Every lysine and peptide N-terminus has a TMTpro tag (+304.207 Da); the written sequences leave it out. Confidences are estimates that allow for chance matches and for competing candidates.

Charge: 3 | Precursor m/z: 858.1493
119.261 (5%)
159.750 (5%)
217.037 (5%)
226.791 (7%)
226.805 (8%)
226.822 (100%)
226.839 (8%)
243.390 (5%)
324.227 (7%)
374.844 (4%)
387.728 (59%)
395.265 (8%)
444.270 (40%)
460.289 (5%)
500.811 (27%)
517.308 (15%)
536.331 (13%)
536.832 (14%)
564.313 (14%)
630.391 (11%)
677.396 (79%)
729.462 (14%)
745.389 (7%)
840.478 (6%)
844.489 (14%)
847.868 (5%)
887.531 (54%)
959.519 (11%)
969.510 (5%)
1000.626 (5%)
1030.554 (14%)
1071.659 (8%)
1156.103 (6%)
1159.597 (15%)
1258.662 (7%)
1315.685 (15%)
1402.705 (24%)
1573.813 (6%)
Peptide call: AMGLPLLAVSGVEADDVIGTLAR, probability 0.99
Modifications: only the fixed ones
Elemental formula: C107[13C]7H195N27[15N]2O35S
Error: -0.2 ppm
Cleavages seen: 16 of 22
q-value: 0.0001
Neutral mass: 2571.426 Da
Order taken from the database: A1-G3, P5-L6, T20-R23
Interpreted peaks: 677.396 b4, 887.531 b6, 1402.705 y14, 517.308 y5, 1315.685 y13, 1159.597 y11, 564.313 b3, 729.462 y7, 1030.554 y10, 844.489 y8, 959.519 y9, 630.391 y6, 1071.659 b8, 395.265 int(PLLA), 324.227 int(LPL), 1258.662 y12, 1000.626 b7, 460.289 y4

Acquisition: enzyme=trypsin. The mass spectrometer used for acquisition was Orbitrap Fusion Lumos.